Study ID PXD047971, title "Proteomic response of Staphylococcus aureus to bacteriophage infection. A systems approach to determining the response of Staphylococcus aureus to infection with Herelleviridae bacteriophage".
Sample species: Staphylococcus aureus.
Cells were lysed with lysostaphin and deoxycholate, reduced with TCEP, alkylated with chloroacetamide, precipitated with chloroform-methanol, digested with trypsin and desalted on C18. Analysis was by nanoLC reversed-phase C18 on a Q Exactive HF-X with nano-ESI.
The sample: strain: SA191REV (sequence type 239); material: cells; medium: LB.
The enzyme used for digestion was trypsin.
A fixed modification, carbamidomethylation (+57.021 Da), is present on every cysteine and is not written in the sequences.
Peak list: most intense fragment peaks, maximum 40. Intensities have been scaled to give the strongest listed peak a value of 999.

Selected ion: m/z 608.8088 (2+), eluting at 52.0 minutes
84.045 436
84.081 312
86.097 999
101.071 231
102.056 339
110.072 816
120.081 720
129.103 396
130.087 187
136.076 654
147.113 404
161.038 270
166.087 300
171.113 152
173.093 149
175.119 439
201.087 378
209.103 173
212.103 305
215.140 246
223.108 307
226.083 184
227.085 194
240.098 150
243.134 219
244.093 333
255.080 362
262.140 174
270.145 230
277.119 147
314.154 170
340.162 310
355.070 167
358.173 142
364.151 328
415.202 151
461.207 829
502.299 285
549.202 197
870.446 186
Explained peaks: 175.119: y1 | 502.299: y4 | 240.098: b2-H2O | 101.071: a1 | 84.045: Imm-E-H2O | 86.097: Imm-L/I | 102.056: Imm-E
Top candidate: QEENTIEVVR
Reliability: 35%
Alternatives: another sequence or form [65%]